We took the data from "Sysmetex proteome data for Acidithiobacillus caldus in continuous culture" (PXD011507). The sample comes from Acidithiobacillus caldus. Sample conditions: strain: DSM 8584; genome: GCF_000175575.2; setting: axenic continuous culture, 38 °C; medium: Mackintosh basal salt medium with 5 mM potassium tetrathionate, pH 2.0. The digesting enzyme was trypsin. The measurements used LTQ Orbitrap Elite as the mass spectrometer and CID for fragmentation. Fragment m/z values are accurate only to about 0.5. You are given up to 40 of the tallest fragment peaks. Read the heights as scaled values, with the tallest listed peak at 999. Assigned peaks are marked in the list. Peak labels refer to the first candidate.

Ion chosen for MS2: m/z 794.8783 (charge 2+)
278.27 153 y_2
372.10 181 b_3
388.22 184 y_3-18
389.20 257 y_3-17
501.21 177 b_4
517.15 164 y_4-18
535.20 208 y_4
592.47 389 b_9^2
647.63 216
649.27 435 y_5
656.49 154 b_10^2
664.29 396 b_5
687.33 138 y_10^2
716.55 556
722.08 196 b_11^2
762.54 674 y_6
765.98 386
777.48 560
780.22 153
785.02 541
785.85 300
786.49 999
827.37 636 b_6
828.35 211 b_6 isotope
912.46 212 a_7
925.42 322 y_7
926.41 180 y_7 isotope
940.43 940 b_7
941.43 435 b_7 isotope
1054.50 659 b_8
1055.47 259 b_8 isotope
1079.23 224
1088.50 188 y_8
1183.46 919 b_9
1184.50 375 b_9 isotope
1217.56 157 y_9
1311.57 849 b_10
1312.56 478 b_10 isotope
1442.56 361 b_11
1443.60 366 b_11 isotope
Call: SQREYYLNEQMK (confident, 99%)
Elemental formula: C68H105N19O23S
Theoretical neutral mass: 1587.7351 Da
Mass error: +4.3 ppm
Matched intensity: 74%
Cleavages seen: 10 of 11
Taxon: Acidithiobacillus caldus
Precursor neutral mass: 1587.742 Da
Order taken from the database: S1-Q2